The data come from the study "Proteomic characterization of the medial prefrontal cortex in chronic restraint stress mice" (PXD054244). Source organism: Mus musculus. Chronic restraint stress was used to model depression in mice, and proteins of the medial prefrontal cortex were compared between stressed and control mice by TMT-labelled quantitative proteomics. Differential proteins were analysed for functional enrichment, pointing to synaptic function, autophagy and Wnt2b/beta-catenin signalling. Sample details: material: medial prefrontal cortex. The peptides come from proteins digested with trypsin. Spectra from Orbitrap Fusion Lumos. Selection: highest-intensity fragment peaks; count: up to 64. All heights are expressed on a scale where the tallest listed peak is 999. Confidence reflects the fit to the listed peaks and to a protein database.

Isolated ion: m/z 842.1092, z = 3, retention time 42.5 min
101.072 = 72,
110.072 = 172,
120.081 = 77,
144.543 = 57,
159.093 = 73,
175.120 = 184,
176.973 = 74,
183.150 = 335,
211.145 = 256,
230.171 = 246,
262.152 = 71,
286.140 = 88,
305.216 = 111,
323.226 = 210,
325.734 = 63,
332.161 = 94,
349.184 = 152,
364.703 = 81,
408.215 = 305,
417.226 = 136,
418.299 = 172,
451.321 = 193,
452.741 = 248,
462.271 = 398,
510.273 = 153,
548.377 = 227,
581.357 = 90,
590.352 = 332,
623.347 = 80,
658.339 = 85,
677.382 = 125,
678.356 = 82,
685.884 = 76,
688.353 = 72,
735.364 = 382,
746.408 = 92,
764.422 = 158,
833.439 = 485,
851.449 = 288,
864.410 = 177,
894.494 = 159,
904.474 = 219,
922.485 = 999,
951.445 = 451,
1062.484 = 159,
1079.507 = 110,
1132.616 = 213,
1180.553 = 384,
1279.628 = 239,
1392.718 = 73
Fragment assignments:
101.072: imm. Q
175.120: y1
183.150: int PL-CO
211.145: int PL
262.152: y2
305.216: whole tag
332.161: y3-NH3
349.184: y3
418.299: b1
462.271: y4
590.352: b3
677.382: b4
678.356: y6
688.353: y13-NH3(2+)
735.364: y7
746.408: b5-H2O
764.422: b5
833.439: b6-H2O
851.449: b6
864.410: y8
894.494: a7
904.474: b7-H2O
922.485: b7
951.445: y9
1062.484: y10-NH3
1079.507: y10
1132.616: b9
1180.553: y11
1279.628: y12
1392.718: y13
Candidate sequences: {"[TMTpro]-LGDSSSAPLLVTQSEGTDLSSR": "confident"}
Modifications: a TMTpro tag on the N-terminus; Elemental formula: C99[13C]7H179N27[15N]2O41; Calculated monoisotopic mass: 2523.2989 Da; Share of listed intensity explained: 72%; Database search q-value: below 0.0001; Source protein: A-kinase anchor protein 10, mitochondrial (Akap10, O88845); Protein positions: 207-228